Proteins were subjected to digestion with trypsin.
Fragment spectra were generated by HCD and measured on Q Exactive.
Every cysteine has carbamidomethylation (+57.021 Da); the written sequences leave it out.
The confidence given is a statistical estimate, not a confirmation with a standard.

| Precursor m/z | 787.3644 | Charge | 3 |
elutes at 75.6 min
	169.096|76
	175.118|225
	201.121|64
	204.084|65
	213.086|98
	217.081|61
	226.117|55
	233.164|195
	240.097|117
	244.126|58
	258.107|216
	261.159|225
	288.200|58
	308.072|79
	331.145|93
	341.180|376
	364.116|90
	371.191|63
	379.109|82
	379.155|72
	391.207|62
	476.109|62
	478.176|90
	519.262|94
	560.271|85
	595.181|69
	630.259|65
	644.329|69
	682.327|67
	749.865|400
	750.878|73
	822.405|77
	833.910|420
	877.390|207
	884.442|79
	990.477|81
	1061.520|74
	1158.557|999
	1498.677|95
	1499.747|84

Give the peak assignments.
- 175.118: y_1
- 877.390: y_7
- 990.477: y_8
- 1061.520: y_9
- 1158.557: y_10
- 749.865: y_13(2+)
- 833.910: y_15(2+)
- 217.081: b_2
- 364.116: b_3
- 595.181: b_5
- 169.096: int PA
- 201.121: int LS
- 213.086: int PD
- 244.126: int DK
- 308.072: int M[+15.9949]C
- 341.180: int PDK
- 379.109: int M[+15.9949]CA
- 478.176: int M[+15.9949]CAV

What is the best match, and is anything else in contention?
SEM[+15.9949]CAVPAPDKPALSEEEVER - 0.99

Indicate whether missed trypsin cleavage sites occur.
No site was missed.

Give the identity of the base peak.
The peak at m/z 1158.557 comes from y_10, that is, the last 10 residues (PALSEEEVER), charge 1+.

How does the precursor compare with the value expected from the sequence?
Error in ppm: +1.8 (calculated m/z 787.3630).

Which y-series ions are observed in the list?
y1, y7, y8, y9, y10, y13 and y15.